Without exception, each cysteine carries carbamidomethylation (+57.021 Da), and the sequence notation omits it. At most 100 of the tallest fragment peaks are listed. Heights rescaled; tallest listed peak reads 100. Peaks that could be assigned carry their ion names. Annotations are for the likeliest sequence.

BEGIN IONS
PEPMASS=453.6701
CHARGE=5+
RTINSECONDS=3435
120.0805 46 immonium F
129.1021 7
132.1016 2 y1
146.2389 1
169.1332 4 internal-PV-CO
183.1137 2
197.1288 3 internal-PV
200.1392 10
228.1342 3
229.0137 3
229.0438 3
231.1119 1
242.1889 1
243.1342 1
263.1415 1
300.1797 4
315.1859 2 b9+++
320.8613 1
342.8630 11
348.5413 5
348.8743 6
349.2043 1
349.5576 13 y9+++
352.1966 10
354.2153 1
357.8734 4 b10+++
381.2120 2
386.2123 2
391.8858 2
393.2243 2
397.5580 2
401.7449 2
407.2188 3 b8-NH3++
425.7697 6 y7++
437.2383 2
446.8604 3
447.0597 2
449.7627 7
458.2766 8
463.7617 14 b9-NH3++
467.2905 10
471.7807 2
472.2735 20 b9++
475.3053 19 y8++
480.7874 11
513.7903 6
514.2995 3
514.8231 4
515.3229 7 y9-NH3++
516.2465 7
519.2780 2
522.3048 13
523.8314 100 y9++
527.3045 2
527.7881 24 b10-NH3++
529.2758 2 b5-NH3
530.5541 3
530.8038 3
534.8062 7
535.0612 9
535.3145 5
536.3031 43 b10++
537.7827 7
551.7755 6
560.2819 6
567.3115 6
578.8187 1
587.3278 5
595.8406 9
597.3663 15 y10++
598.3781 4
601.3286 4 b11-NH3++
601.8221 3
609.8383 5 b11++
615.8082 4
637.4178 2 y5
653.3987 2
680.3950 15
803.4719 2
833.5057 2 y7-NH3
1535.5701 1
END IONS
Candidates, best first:
1) KSRSSRAGLQFPVGRVHRLL, highly likely, 90%
Formula: C99H170N36O25
Calculated monoisotopic mass: 2263.3138 Da
Precursor mass error: +0.1 ppm
Intensity explained: 56%
Backbone bonds with an ion: 7 of 19
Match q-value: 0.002
Residues the ladder does not order: K1-L9, G14-R15, V16-L19

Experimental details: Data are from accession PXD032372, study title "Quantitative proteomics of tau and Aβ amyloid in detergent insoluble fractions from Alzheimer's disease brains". The sample material stems from Homo sapiens. Experimental condition: material: frontal cortex; clinical group: Alzheimer's disease. Digestion enzyme: Lys-N. Note that the data were acquired on Orbitrap Eclipse with HCD fragmentation.